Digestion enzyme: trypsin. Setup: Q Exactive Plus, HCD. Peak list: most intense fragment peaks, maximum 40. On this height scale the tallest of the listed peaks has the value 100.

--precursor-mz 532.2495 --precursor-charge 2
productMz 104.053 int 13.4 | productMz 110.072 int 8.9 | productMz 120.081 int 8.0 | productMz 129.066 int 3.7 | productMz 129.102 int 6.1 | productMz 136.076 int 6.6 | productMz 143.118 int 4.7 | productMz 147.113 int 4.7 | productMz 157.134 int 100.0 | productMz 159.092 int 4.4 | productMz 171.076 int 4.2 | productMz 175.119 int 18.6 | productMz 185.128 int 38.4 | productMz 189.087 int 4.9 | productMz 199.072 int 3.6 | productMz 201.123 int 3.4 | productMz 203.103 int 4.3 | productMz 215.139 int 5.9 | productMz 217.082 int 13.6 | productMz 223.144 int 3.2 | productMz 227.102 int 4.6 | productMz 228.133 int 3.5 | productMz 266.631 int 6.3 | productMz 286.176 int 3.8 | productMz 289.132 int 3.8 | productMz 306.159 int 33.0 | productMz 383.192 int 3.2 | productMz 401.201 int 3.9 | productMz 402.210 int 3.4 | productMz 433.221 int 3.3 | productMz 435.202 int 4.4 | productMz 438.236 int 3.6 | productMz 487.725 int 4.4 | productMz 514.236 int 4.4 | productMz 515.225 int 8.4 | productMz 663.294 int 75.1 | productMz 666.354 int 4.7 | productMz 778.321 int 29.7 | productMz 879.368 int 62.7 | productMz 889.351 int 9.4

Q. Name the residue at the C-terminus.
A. R = arginine.

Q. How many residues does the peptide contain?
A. 9 residues.

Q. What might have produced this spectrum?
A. ALTDMPQ(+0.98)MR
Reliability: 99%

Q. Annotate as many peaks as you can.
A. 104.053: immonium M, 157.134: a2, 175.119: y1, 185.128: b2, 189.087: TD-CO internal, 199.072: TD-H2O internal, 215.139: LT internal, 217.082: TD internal, 227.102: PQ(+0.98) internal, 266.631: y4++, 286.176: b3, 289.132: y2-NH3, 306.159: y2, 383.192: b4-H2O, 401.201: b4, 435.202: y3, 487.725: y8-H2O++, 514.236: b5-H2O, 515.225: y4-NH3, 663.294: y5, 778.321: y6, 879.368: y7